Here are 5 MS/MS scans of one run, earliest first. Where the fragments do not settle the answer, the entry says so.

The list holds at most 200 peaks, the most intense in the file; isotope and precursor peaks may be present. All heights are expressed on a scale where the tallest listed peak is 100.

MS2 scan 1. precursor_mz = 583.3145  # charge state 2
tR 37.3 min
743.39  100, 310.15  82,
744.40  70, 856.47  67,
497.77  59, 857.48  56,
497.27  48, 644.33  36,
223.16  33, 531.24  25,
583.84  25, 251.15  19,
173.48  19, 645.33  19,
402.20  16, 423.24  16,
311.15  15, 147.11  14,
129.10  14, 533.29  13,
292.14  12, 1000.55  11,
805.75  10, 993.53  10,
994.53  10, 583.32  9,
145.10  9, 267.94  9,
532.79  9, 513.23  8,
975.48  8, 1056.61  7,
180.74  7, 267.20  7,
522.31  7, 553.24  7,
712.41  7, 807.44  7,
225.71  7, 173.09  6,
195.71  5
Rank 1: TAHIVLED[-18.0106]GTK
P(correct): 70%
Not ruled out: TAHIVLEDGT[-18.0106]K, probability 20%
Fragment annotation, taking the likeliest candidate: {"743.39": "y7", "310.15": "b3", "744.40": "y7 isotope", "856.47": "y8", "497.77": "y9 2+ isotope", "857.48": "y8 isotope", "497.27": "y9 2+", "644.33": "y6", "223.16": "internal HI-CO", "531.24": "y5", "251.15": "internal HI", "645.33": "y6 isotope", "402.20": "y4", "423.24": "b4", "311.15": "b3 isotope", "147.11": "y1", "129.10": "y1-H2O", "292.14": "b3-H2O", "993.53": "y9", "994.53": "y9 isotope", "145.10": "a2", "532.79": "y10 2+", "513.23": "y5-H2O", "522.31": "b5", "173.09": "b2"}

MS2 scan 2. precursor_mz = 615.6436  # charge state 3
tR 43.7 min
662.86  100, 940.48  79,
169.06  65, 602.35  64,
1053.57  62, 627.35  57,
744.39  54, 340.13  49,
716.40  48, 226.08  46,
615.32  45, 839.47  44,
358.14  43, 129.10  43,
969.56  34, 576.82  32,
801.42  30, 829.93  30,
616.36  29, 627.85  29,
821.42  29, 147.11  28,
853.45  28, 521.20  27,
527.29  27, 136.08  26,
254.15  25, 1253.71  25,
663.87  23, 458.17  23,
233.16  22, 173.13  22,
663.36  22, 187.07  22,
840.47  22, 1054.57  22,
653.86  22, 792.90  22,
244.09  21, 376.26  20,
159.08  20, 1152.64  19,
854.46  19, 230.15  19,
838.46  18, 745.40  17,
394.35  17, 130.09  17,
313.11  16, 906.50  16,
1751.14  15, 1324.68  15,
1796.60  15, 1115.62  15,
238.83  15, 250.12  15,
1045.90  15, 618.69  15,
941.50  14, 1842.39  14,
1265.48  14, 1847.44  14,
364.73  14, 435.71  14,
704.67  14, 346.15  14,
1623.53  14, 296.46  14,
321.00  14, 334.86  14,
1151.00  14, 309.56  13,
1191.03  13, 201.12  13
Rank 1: [+27.9949]-ASGNYATVISHNPETKK
P(correct): 85%
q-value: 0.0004
Fragment annotation: {"662.86": "y12 2+", "940.48": "y8", "169.06": "b2-H2O", "602.35": "y5", "1053.57": "y9", "627.35": "y11 2+", "744.39": "y13 2+", "340.13": "b4-H2O", "716.40": "y6", "226.08": "b3-H2O", "358.14": "b4", "129.10": "y1-H2O", "576.82": "y10 2+", "801.42": "y14 2+", "829.93": "y15 2+", "627.85": "y11 2+ isotope", "821.42": "y15-NH3 2+", "147.11": "y1", "853.45": "y7", "521.20": "b5", "527.29": "y9 2+", "136.08": "immonium Y", "663.87": "y12 2+ 2nd isotope", "173.13": "internal TV-CO", "663.36": "y12 2+ isotope", "187.07": "b2", "1054.57": "y9 isotope", "653.86": "y12-H2O 2+", "792.90": "y14-NH3 2+", "244.09": "b3", "376.26": "y3", "159.08": "a2", "1152.64": "y10", "230.15": "internal TK", "130.09": "y1-NH3", "201.12": "internal TV"}

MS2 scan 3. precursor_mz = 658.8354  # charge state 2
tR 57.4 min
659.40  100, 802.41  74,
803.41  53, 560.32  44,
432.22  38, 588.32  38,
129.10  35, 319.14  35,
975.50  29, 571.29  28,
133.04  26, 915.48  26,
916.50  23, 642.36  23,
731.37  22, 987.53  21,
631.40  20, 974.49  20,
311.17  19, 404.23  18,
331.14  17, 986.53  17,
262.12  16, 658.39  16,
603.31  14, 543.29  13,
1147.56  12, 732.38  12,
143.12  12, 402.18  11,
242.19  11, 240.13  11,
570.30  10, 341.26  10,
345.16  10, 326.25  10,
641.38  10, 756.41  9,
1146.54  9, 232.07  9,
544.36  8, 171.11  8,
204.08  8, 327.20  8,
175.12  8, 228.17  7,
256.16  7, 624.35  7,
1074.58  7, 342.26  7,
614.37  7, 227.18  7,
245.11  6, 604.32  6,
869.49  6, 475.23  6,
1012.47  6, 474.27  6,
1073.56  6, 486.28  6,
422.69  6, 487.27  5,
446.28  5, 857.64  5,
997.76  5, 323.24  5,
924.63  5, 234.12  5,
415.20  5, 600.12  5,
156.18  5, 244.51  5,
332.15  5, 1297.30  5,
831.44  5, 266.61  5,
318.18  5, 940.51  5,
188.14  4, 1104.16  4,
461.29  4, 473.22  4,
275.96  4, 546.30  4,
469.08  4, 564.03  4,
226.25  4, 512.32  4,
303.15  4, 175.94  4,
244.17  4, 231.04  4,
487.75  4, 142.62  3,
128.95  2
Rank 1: GLC[+57.0215]AIAQAES[+27.9949]LR
P(correct): 85%
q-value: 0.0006
Fragment annotation: {"802.41": "y7", "803.41": "y7 isotope", "133.04": "immonium C(cam)", "915.48": "y8", "731.37": "y6", "331.14": "b3", "986.53": "y9", "603.31": "y5", "143.12": "a2", "402.18": "b4", "345.16": "internal LC[+57.0215]A", "171.11": "b2", "175.12": "y1", "256.16": "internal AIA", "604.32": "y5 isotope", "332.15": "b3 isotope", "303.15": "a3"}

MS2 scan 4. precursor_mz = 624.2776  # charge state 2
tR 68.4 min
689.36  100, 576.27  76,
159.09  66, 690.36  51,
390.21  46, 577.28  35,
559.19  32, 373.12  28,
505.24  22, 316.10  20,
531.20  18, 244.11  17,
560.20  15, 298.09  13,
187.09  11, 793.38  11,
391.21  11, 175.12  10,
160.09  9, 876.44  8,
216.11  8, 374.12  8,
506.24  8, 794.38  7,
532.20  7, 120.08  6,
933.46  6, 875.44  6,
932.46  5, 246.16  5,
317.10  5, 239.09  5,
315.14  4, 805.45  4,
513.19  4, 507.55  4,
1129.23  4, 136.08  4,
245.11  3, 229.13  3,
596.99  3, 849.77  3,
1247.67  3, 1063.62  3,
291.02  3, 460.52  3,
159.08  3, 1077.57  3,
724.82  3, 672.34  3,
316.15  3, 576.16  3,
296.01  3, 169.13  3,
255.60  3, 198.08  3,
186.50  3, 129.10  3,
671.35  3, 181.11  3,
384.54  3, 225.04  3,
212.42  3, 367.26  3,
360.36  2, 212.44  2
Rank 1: C[+39.9949]TAGWLADGSAR
P(correct): 70%
Fragment annotation: {"689.36": "y7", "576.27": "y6", "159.09": "immonium W", "690.36": "y7 isotope", "390.21": "y4", "577.28": "y6 isotope", "559.19": "b5", "373.12": "b4", "505.24": "y5", "316.10": "b3", "531.20": "a5", "244.11": "internal GW", "560.20": "b5 isotope", "298.09": "b3-H2O", "391.21": "y4 isotope", "175.12": "y1", "160.09": "immonium W isotope", "216.11": "internal GW-CO", "374.12": "b4 isotope", "506.24": "y5 isotope", "532.20": "a5 isotope", "875.44": "y8", "932.46": "y9", "246.16": "y2", "317.10": "b3 isotope", "315.14": "internal AGW", "245.11": "internal GW isotope", "229.13": "y2-NH3", "159.08": "internal SA", "672.34": "y7-NH3", "671.35": "y7-H2O"}

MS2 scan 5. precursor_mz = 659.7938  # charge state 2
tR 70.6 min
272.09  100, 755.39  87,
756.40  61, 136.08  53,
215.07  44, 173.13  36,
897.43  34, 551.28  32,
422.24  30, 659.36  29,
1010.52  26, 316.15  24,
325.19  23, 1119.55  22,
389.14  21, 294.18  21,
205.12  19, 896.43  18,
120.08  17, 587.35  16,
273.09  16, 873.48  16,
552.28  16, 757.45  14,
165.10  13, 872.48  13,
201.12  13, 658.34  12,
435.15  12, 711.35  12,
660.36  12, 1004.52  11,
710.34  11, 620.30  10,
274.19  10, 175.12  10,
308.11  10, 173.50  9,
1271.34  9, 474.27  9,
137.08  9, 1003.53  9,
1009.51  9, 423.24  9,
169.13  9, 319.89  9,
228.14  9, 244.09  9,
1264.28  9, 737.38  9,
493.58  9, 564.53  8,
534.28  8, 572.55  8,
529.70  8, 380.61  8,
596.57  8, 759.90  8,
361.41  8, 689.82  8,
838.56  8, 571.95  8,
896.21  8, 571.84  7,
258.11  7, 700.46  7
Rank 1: [+27.9949]-ADGYEPPVQESV
P(correct): 40%
Fragment annotation: {"272.09": "b3", "755.39": "y7", "756.40": "y7 isotope", "136.08": "immonium Y", "215.07": "b2", "551.28": "internal PPVQE", "422.24": "internal PPVQ", "316.15": "y3-H2O", "325.19": "internal PVQ", "294.18": "internal PPV", "205.12": "y2", "273.09": "b3 isotope", "552.28": "internal PPVQE isotope", "435.15": "b4", "137.08": "immonium Y isotope", "423.24": "internal PPVQ isotope", "244.09": "a3", "737.38": "y7-H2O"}

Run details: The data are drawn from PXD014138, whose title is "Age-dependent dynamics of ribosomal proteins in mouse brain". This one is from Mus musculus. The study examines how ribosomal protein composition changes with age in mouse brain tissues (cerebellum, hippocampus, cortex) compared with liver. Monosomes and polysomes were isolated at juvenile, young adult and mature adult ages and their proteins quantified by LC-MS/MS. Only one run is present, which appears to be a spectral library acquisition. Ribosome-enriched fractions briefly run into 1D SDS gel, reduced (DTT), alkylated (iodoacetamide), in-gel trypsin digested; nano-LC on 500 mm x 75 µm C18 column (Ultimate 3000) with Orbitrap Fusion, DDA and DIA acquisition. Recorded for this sample: strain: CD-1 IGS. Digestion enzyme: trypsin. MS instrument: Orbitrap Fusion.